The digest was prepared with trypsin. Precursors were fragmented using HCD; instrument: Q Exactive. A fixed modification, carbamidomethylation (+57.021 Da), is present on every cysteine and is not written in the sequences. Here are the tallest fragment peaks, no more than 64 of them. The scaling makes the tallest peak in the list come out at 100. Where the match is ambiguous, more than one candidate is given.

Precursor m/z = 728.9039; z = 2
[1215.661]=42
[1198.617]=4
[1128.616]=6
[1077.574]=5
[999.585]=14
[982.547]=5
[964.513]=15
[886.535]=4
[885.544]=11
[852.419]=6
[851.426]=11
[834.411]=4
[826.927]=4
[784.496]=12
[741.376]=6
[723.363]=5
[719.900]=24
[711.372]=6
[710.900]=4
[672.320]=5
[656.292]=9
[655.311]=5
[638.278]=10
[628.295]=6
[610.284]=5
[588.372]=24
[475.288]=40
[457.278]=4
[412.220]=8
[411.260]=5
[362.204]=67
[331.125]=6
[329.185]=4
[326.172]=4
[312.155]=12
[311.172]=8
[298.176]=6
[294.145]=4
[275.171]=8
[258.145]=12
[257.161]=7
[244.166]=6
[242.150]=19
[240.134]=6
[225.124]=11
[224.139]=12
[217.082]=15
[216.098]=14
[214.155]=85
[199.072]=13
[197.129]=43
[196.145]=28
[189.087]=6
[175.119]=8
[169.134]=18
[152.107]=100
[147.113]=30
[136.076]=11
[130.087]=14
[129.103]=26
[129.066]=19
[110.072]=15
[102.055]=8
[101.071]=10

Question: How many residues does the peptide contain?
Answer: 12 residues long.

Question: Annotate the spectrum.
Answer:
m/z 101.071: a1
m/z 102.055: immonium E
m/z 129.103: y1-H2O
m/z 130.087: y1-NH3
m/z 147.113: y1
m/z 189.087: int(SE-CO)
m/z 199.072: int(SE-H2O)
m/z 214.155: a2
m/z 216.098: int(NT)
m/z 217.082: int(SE)
m/z 224.139: b2-H2O
m/z 225.124: b2-NH3
m/z 242.150: b2
m/z 257.161: y2-H2O
m/z 258.145: y2-NH3
m/z 275.171: y2
m/z 298.176: int(TK[Crotonyl])
m/z 311.172: b3-H2O
m/z 312.155: b3-NH3
m/z 329.185: b3
m/z 331.125: int(SEN)
m/z 362.204: y3
m/z 411.260: int(TK[Crotonyl]I)
m/z 412.220: int(NTK[Crotonyl])
m/z 457.278: y4-H2O
m/z 475.288: y4
m/z 588.372: y5
m/z 655.311: b6-H2O
m/z 656.292: b6-NH3
m/z 719.900: prec-H2O^2
m/z 784.496: y6
m/z 851.426: b7-H2O
m/z 852.419: b7-NH3
m/z 885.544: y7
m/z 964.513: b8-H2O
m/z 999.585: y8
m/z 1215.661: y10

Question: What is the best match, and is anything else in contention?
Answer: QISENTK[Crotonyl]IISQK
How sure: near certain

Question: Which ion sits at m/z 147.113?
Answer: Peak at m/z 147.113, assigned y1: the last residue (K), charge 1+.

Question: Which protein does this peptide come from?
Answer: Beta-1,6-galactofuranosyltransferase WbbI (wbbI, P37749), residues 298 to 309.

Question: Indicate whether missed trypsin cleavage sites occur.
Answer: Zero.

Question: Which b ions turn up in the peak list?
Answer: b2 and b3.